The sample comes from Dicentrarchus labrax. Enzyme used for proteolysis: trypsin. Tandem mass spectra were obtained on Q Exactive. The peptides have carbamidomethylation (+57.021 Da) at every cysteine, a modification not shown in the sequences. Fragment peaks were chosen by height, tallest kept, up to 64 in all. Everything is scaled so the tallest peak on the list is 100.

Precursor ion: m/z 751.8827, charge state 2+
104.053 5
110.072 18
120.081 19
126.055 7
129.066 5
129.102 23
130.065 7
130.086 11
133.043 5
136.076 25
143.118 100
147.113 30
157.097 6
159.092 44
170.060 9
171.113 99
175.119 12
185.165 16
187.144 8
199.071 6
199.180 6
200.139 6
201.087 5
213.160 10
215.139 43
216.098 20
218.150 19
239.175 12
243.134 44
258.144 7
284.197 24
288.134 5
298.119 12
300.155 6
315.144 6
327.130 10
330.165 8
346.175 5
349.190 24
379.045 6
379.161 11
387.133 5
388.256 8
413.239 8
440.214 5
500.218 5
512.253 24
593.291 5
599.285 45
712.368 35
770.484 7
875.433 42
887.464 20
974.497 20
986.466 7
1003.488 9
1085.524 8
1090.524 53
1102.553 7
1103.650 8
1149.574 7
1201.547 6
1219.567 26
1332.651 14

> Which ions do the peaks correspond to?
y1 (147.11); y2 (218.15); y3 (349.19); y4 (512.25); y5 (599.29); y6 (712.37); y7 (875.43); y8 (1003.49); y9 (1090.52); y10 (1219.57); y11 (1332.65); b2 (171.11); b3 (284.20); b4 (413.24); y1-H2O (129.10); y1-NH3 (130.09); y2-H2O (200.14); y8-NH3 (986.47); y10-H2O (1201.55); a2 (143.12); internal VL-CO (185.17); internal VL (213.16); internal LE-CO (215.14); internal SQ (216.10); internal LE (243.13); internal LES (330.17); internal SQY (379.16); Imm-M (104.05); Imm-Y (136.08)

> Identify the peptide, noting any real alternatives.
AVLESQYLSYMAK [99%]

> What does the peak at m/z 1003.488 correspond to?
The ion y8 accounts for m/z 1003.488: the last 8 residues (QYLSYMAK), charge 1+.

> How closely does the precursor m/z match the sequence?
Using the theoretical m/z of 751.8816, one obtains an error of +1.5 ppm.